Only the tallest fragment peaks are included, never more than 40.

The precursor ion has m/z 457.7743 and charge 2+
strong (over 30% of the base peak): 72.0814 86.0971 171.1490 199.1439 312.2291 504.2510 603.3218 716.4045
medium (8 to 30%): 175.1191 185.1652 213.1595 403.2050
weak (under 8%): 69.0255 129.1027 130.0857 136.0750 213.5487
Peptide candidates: {"VVLVTGGNR": "99%"}
PTMs: none | Chemical formula: C39H71N13O12 | Precursor mass error: -0.5 ppm | Intensity explained: 96% | Neutral mass: 913.534 Da
Matched peaks:
- a2, 171.1490
- b2, 199.1439
- y5, 504.2510
- immonium V, 72.0814
- y7, 716.4045
- y6, 603.3218
- b3, 312.2291
- immonium L/I, 86.0971
- internal VL-CO, 185.1652
- y4, 403.2050
- internal VL, 213.1595
- y1, 175.1191

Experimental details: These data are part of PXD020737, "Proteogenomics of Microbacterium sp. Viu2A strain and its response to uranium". Sample: Microbacterium sp. Experimental condition: strain: Viu2A. Peptides were produced with trypsin as the protease. The peptides were measured on Q Exactive HF.